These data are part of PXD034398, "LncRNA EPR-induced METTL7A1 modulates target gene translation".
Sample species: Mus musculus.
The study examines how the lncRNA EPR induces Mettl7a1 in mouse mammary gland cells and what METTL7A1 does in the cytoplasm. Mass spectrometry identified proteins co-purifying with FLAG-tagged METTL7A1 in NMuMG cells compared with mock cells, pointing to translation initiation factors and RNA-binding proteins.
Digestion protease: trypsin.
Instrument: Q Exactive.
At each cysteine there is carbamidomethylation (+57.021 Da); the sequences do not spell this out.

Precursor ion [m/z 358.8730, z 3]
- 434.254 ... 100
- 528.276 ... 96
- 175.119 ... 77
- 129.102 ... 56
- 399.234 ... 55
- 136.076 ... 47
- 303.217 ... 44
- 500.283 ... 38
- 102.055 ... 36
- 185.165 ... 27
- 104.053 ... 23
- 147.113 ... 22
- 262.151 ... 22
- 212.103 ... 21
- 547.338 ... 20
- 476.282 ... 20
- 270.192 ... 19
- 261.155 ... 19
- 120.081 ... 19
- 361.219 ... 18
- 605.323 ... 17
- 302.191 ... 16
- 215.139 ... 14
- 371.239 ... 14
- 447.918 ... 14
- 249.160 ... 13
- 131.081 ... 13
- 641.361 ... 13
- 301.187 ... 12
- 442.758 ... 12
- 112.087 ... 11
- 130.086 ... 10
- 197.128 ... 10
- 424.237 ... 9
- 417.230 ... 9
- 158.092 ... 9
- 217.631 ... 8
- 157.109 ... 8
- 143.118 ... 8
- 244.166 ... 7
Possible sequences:
* RLEEIMKR | confident
Molecular formula: C45H83N15O13S
Intensity explained: 58%
Protein: MAP7 domain-containing protein 1 (Map7d1, A2AJI0)
Organism: Mus musculus
Residues whose order the peaks leave open: R1-L2
Fragment matches: 102.055 = immonium E, 104.053 = immonium M, 112.087 = immonium R-NH3, 157.109 = y1-H2O, 158.092 = y1-NH3, 175.119 = y1, 217.631 = y3++, 270.192 = b2, 303.217 = y2, 371.239 = a3, 399.234 = b3, 417.230 = y3-NH3, 434.254 = y3, 500.283 = a4, 528.276 = b4, 547.338 = y4, 641.361 = b5